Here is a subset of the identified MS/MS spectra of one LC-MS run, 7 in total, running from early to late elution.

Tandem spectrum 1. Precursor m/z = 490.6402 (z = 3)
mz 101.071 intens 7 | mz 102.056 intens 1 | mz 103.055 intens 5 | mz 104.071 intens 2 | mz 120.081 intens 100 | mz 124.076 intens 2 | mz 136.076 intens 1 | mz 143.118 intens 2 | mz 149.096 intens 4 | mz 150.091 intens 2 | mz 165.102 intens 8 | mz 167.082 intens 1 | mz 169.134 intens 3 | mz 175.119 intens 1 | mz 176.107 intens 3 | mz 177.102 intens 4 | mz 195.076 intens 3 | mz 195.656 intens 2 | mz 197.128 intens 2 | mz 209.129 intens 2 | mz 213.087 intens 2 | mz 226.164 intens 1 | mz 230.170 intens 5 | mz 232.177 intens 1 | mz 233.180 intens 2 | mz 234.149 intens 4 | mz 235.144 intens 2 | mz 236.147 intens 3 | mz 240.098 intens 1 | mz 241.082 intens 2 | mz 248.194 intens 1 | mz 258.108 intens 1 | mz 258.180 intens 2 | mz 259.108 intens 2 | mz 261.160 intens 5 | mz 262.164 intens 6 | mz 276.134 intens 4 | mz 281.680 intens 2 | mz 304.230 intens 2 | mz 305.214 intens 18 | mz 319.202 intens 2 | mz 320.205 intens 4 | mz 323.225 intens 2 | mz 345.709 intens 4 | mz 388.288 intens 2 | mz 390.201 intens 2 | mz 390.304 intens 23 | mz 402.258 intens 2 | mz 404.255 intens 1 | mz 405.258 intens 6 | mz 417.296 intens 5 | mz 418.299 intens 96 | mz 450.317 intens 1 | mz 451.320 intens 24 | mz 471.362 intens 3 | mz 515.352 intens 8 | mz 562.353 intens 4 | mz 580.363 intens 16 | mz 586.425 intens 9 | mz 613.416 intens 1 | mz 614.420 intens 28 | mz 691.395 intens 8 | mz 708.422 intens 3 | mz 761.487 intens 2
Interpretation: [TMTpro]-IPVFQEK[TMTpro] at M+1 (99%)
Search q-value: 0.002 | Protein match: DBH-like monooxygenase protein 1 (MOXD1, Q6UVY6) | Position in protein: 210-216 | Neutral mass: 1468.899 Da (M+1 peak)
Fragment annotation:
451.32,y1
226.16,y1^2
580.36,y2
708.42,y3
418.30,b1
515.35,b2
614.42,b3
761.49,b4
562.35,y2-H2O
281.68,y2-H2O^2
691.40,y3-NH3
345.71,y3-H2O^2
390.30,a1
586.43,a3
169.13,PV-CO internal
197.13,PV internal
240.10,QE-H2O internal
258.11,QE internal
276.13,FQ internal
101.07,imm Q
102.06,imm E
120.08,imm F
305.21,cleaved tag

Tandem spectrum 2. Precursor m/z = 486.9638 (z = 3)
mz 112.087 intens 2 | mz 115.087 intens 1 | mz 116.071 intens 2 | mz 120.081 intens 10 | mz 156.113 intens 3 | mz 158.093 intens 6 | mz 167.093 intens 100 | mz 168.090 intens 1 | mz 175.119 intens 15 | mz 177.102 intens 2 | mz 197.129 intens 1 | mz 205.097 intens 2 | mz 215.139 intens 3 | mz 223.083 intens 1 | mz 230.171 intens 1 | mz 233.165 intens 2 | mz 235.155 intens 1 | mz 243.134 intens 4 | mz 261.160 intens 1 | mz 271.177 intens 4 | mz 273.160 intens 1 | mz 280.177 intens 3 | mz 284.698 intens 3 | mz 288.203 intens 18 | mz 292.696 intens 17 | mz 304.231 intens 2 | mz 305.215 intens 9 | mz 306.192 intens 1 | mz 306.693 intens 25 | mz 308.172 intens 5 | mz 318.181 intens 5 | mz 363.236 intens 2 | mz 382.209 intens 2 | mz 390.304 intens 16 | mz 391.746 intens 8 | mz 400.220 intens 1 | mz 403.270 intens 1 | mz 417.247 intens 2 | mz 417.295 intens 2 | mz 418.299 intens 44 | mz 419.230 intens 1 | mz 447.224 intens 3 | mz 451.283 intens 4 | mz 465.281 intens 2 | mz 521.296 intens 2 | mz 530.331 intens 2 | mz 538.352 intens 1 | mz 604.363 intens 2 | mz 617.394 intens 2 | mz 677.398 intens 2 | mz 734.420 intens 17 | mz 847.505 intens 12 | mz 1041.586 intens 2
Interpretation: [TMTpro]-LH[Carbamidomethyl]LGFIEIR (90%)
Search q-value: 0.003 | Protein match: Putative RNA-binding protein Luc7-like 2 (LUC7L2, Q9Y383) | Position in protein: 214-222 | Neutral mass: 1457.870 Da
Fragment annotation:
175.12,y1
288.20,y2
417.25,y3
530.33,y4
677.40,y5
734.42,y6
847.51,y7
1041.59,y8
521.30,y8^2
418.30,b1
306.69,b2^2
363.24,b3^2
391.75,b4^2
465.28,b5^2
158.09,y1-NH3
271.18,y2-NH3
400.22,y3-NH3
390.30,a1
177.10,GF-CO internal
205.10,GF internal
215.14,IE-CO internal
233.17,FI-CO internal
243.13,IE internal
261.16,FI internal
280.18,H[Carbamidomethyl]L-CO internal
308.17,H[Carbamidomethyl]L internal
318.18,LGF internal
447.22,GFIE internal
112.09,imm R-NH3
120.08,imm F
305.22,cleaved tag

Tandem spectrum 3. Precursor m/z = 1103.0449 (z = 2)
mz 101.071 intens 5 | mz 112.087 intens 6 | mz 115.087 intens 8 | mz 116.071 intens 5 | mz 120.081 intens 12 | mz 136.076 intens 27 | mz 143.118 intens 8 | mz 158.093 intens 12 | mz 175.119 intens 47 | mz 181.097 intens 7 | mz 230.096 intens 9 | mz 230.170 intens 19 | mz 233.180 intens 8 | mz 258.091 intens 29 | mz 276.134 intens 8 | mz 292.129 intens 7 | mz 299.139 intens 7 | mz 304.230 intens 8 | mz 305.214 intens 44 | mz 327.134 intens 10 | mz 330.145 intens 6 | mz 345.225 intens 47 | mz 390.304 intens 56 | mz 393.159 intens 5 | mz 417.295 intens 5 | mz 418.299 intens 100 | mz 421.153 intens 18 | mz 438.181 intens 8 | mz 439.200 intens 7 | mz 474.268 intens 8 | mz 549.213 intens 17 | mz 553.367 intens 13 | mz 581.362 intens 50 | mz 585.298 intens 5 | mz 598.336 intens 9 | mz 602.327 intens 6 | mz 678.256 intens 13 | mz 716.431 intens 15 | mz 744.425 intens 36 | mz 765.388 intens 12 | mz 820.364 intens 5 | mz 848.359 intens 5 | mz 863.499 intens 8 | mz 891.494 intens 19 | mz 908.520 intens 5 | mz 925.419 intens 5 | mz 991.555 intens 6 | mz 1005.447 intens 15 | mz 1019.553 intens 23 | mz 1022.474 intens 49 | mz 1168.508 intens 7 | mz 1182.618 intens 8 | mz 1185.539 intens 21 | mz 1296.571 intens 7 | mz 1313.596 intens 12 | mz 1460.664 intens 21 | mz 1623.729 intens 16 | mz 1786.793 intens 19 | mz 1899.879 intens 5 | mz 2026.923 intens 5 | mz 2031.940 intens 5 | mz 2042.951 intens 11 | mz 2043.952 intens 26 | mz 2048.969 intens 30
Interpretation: [TMTpro]-LYYFQYPC[Carbamidomethyl]YQEGLR at M+1 (99%)
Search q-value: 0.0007 | Protein match: DNA dC->dU-editing enzyme APOBEC-3C (APOBEC3C, Q9NRW3) | Position in protein: 123-136 | Neutral mass: 2204.075 Da (M+1 peak)
Fragment annotation:
175.12,y1
345.23,y3
474.27,y4
602.33,y5
765.39,y6
925.42,y7
1022.47,y8
1185.54,y9
1313.60,y10
1460.66,y11
1623.73,y12
1786.79,y13
418.30,b1
581.36,b2
744.43,b3
891.49,b4
1019.55,b5
1182.62,b6
158.09,y1-NH3
585.30,y5-NH3
1005.45,y8-NH3
1168.51,y9-NH3
1296.57,y10-NH3
390.30,a1
553.37,a2
716.43,a3
863.50,a4
991.56,a5
230.10,PC[Carbamidomethyl]-CO internal
258.09,PC[Carbamidomethyl] internal
276.13,FQ internal
292.13,QY internal
299.14,YY-CO internal
327.13,YY internal
421.15,YPC[Carbamidomethyl] internal
439.20,YFQ internal
549.21,QYPC[Carbamidomethyl] internal
678.26,PC[Carbamidomethyl]YQE internal
101.07,imm Q
112.09,imm R-NH3
120.08,imm F
136.08,imm Y
305.21,cleaved tag

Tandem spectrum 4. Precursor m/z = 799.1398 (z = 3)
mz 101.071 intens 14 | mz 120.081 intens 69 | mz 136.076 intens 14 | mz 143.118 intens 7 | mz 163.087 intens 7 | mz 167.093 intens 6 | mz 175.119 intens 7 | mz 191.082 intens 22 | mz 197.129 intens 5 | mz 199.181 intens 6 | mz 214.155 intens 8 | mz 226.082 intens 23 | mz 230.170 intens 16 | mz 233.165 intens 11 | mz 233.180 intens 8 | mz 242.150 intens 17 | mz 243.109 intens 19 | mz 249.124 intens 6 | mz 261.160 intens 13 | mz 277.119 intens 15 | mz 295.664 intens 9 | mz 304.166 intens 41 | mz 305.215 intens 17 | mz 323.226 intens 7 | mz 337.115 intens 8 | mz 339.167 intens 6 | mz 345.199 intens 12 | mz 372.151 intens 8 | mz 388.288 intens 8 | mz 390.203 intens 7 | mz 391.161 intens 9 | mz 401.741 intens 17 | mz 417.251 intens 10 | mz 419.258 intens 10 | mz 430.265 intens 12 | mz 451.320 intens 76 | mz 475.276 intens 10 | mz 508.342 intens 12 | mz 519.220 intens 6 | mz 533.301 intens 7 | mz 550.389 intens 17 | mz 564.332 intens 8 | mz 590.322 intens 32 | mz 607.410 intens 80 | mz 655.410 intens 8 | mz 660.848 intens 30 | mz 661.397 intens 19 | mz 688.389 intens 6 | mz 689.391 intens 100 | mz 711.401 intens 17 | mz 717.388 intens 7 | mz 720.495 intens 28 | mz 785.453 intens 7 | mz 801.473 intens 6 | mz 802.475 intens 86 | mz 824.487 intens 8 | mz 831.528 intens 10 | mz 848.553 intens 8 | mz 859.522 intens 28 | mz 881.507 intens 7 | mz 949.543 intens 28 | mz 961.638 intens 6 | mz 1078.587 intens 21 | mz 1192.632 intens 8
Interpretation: [TMTpro]-NNGVLFENQLLQIGVK[TMTpro] at M+1 (99%)
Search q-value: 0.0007 | Protein match: AP-2 complex subunit alpha-1 (AP2A1, O95782) | Position in protein: 751-766 | Neutral mass: 2394.398 Da (M+1 peak)
Fragment annotation:
451.32,y1
550.39,y2
607.41,y3
720.50,y4
848.55,y5
961.64,y6
419.26,b1
533.30,b2
590.32,b3
689.39,b4
802.48,b5
949.54,b6
1078.59,b7
1192.63,b8
831.53,y5-NH3
785.45,b5-NH3
661.40,a4
214.16,QL-CO internal
233.17,LF-CO internal
242.15,QL internal
243.11,NQ internal
249.12,FE-CO internal
261.16,LF internal
277.12,FE internal
372.15,ENQ internal
390.20,LFE internal
391.16,FEN internal
417.25,GVLF internal
519.22,FENQ internal
101.07,imm Q
120.08,imm F
305.22,cleaved tag

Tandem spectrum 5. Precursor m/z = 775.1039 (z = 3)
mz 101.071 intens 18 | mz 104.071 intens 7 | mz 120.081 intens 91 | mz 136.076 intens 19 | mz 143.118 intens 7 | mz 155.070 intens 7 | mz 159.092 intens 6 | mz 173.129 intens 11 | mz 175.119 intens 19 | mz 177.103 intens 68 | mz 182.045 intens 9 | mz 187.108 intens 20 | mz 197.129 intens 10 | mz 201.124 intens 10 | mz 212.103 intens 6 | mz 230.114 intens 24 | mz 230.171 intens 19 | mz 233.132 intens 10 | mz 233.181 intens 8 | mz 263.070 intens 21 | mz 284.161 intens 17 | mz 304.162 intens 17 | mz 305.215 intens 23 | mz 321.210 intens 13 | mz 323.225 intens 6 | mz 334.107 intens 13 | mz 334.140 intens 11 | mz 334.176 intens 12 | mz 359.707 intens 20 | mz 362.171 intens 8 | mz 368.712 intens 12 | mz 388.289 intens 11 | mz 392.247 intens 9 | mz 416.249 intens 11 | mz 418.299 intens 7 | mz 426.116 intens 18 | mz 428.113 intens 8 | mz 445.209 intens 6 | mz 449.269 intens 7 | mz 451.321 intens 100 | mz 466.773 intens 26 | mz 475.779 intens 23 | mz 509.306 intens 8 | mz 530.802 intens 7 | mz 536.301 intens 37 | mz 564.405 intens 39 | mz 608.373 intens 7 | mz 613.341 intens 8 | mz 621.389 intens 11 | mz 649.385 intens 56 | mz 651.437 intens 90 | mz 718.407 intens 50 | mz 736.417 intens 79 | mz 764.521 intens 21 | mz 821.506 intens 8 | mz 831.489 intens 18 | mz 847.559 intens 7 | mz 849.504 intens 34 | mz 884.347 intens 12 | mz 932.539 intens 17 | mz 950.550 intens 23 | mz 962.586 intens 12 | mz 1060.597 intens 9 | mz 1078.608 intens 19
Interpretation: [TMTpro]-SGSLSLTQFADM[Oxidation]ISLK[TMTpro] at M+1 (99%)
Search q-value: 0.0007 | Protein match: Desmoplakin (DSP, P15924) | Position in protein: 2549-2564 | Neutral mass: 2322.290 Da (M+1 peak)
Fragment annotation:
451.32,y1
564.41,y2
651.44,y3
764.52,y4
392.25,b1
449.27,b2
536.30,b3
649.39,b4
736.42,b5
849.50,b6
950.55,b7
1078.61,b8
847.56,y5-CH4SO
962.59,y6-CH4SO
718.41,b5-H2O
831.49,b6-H2O
932.54,b7-H2O
1060.60,b8-H2O
621.39,a4
821.51,a6
173.13,SL-CO internal
201.12,SL internal
212.10,TQ-H2O internal
230.11,TQ internal
263.07,DM[Oxidation] internal
334.11,ADM[Oxidation] internal
334.14,FAD internal
101.07,imm Q
120.08,imm F
305.22,cleaved tag

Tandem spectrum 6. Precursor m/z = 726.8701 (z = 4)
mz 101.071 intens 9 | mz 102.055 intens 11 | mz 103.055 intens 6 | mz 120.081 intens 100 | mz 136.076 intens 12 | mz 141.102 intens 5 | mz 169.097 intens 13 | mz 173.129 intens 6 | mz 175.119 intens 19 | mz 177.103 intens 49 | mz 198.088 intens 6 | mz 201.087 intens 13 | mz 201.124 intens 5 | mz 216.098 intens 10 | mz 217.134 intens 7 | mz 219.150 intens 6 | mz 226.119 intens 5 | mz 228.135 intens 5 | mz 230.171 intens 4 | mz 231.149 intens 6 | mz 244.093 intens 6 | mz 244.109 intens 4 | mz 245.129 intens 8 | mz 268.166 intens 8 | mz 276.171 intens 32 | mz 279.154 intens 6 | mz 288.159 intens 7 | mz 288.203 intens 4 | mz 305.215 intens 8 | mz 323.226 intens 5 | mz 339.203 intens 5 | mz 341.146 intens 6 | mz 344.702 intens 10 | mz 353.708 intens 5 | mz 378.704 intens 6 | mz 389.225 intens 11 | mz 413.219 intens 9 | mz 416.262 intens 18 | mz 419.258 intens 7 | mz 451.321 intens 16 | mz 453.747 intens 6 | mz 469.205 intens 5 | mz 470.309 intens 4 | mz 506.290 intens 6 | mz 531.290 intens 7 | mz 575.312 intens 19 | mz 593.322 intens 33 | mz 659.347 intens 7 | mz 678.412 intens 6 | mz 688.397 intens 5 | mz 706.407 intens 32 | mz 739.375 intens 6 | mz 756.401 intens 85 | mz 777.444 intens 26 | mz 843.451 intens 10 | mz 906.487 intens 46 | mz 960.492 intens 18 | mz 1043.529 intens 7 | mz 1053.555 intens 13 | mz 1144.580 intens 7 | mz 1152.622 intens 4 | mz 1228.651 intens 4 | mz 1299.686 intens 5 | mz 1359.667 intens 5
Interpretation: [TMTpro]-NSSLAEFVQSLSQTM[Oxidation]GFPQDQIR at M+1 (99%)
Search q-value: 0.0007 | Protein match: Ubiquitin carboxyl-terminal hydrolase 7 (USP7, Q93009) | Position in protein: 599-621 | Neutral mass: 2903.451 Da (M+1 peak)
Fragment annotation:
175.12,y1
288.20,y2
416.26,y3
531.29,y4
659.35,y5
756.40,y6
378.70,y6^2
960.49,y8
419.26,b1
506.29,b2
593.32,b3
706.41,b4
777.44,b5
906.49,b6
1053.56,b7
1152.62,b8
739.38,y6-NH3
1043.53,y9-CH4SO
1144.58,y10-CH4SO
1359.67,y12-CH4SO
575.31,b3-H2O
688.40,b4-H2O
678.41,a4
173.13,SL-CO internal
198.09,QS-H2O internal
201.09,AE internal
201.12,SL internal
216.10,QS internal
217.13,FP-CO internal
226.12,PQ internal
228.14,VQ internal
244.09,QD internal
245.13,FP internal
341.15,PQD internal
469.21,PQDQ internal
101.07,imm Q
102.06,imm E
120.08,imm F
305.22,cleaved tag

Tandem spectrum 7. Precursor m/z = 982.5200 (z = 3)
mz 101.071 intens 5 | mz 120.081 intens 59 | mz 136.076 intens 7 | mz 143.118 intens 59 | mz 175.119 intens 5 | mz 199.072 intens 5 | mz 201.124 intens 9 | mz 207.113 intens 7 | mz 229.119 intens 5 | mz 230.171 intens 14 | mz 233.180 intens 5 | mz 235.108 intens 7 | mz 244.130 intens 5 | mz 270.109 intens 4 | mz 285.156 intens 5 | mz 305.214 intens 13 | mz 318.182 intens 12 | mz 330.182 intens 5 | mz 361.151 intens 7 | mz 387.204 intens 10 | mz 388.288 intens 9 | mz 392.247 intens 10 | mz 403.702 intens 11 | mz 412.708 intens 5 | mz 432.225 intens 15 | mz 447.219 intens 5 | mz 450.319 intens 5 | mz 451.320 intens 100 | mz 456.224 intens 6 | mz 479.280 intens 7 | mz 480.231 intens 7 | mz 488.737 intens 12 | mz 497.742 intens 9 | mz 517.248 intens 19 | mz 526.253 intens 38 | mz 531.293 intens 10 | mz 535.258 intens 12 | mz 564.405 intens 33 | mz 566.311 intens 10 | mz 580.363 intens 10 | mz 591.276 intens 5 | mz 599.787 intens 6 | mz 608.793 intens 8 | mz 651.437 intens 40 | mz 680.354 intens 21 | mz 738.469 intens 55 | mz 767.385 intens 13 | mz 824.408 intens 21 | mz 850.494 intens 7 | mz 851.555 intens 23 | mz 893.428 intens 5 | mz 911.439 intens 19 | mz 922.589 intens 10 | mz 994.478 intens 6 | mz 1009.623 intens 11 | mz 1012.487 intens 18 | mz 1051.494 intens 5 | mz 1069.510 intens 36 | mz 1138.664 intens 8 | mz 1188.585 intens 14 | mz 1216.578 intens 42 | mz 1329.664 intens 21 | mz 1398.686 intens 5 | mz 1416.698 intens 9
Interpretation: [TMTpro]-SSSNSGSTGFISFSGVESALSSLK[TMTpro] at M+1 (99%)
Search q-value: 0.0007 | Protein match: E3 SUMO-protein ligase NSE2 (NSMCE2, Q96MF7) | Position in protein: 5-28 | Neutral mass: 2944.538 Da (M+1 peak)
Fragment annotation:
451.32,y1
564.41,y2
651.44,y3
738.47,y4
851.56,y5
922.59,y6
1009.62,y7
1138.66,y8
392.25,b1
479.28,b2
566.31,b3
680.35,b4
767.39,b5
824.41,b6
911.44,b7
1012.49,b8
1069.51,b9
1216.58,b10
1329.66,b11
1416.70,b12
893.43,b7-H2O
994.48,b8-H2O
1051.49,b9-H2O
1398.69,b12-H2O
1188.59,a10
201.12,IS internal
207.11,SF-CO internal
229.12,VE internal
235.11,SF internal
244.13,SGV internal
318.18,GFI internal
120.08,imm F
305.21,cleaved tag

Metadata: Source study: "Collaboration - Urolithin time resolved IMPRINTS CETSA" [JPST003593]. The material is from Homo sapiens. Conditions of this sample: strain: HEK293; material: cells; fraction: 18. Peptides were generated by digestion with trypsin. Mass spectrometer Q Exactive, fragmentation HCD.